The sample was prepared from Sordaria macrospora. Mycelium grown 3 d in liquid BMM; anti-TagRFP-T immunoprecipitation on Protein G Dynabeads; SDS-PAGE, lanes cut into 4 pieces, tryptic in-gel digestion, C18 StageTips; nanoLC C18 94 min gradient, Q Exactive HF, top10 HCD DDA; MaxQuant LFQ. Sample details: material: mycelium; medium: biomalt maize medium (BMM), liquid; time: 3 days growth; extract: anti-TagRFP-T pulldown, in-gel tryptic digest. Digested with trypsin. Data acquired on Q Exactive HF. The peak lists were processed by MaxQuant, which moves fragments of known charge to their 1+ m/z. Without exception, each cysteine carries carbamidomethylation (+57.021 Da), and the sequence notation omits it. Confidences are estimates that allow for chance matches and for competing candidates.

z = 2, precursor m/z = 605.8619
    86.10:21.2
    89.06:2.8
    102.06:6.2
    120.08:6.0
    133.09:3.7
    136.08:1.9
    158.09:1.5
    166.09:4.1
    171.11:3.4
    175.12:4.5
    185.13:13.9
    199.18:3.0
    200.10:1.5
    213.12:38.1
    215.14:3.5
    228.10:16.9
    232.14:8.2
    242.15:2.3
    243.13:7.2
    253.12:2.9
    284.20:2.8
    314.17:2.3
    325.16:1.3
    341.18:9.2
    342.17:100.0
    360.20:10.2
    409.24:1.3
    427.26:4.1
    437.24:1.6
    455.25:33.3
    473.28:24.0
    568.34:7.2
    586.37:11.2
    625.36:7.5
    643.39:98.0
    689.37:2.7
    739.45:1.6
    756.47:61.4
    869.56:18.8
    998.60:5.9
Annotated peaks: 175.12 -> y1 +R, 232.14 -> y2 +G, 360.20 -> y3 +Q, 473.28 -> y4 +I, 586.37 -> y5 +I, 643.39 -> y6 +G, 756.47 -> y7 +L, 869.56 -> y8 +I, 998.60 -> y9 +E, 213.12 -> b2 +[Formyl]-AI, 342.17 -> b3 +E, 455.25 -> b4 +I, 568.34 -> b5 +L, 625.36 -> b6 +G, 158.09 -> y1-NH3, 739.45 -> y7-NH3, 437.24 -> b4-H2O, 185.13 -> a2, 314.17 -> a3, 427.26 -> a4, 171.11 -> internal-LG, 215.14 -> internal-IE-CO, 242.15 -> internal-IQ, 243.13 -> internal-IE, 284.20 -> internal-ILG, 86.10 -> immonium L/I, 102.06 -> immonium E
Peptide candidates: {"[Formyl]-AIEILGIIQGR": "90%"}
Precursor mass error: +0.9 ppm; Bond coverage: 9 of 10; Precursor neutral mass: 1209.709 Da; Stretches of unproven order: A1-I2